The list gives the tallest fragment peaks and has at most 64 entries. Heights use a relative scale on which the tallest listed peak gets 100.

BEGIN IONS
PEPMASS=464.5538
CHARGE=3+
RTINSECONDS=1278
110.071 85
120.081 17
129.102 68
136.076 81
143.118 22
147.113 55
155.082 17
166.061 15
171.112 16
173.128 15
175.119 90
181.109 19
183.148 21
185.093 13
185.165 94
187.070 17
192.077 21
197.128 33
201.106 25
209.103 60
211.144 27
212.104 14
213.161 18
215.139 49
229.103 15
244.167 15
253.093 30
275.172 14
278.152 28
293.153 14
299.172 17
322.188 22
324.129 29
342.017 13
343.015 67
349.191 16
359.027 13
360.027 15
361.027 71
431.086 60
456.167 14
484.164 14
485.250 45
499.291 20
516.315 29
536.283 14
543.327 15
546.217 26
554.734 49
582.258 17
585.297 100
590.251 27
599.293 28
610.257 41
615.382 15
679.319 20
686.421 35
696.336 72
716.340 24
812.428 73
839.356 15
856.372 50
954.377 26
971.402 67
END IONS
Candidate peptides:
1. LVAHDC[Carbamidomethyl]PNYFR	almost certain
Mods: carbamidomethylation on C6
Intensity explained: 38%
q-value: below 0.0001
Protein's organism: Bos taurus
Neutral mass: 1390.640 Da
Stretches of unproven order: L1-V2, C6-P7
What each peak is:
110.071 → imm(H)
120.081 → imm(F)
136.076 → imm(Y)
175.119 → y1
185.165 → a2
213.161 → b2
322.188 → y2
324.129 → internal AHD
484.164 → internal AHDC[Carbamidomethyl]
485.250 → y3
536.283 → b5
546.217 → y8-NH3++
554.734 → y8++
590.251 → y9++
599.293 → y4
679.319 → y5-NH3
839.356 → y6-NH3
856.372 → y6
954.377 → y7-NH3
971.402 → y7

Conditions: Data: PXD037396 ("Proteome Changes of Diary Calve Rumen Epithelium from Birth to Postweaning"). Organism: Bos taurus. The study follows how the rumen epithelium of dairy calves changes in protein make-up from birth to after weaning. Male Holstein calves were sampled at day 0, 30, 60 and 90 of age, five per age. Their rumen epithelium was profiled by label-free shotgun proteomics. Digest: trypsin. Instrument and fragmentation method: Q Exactive HF, HCD.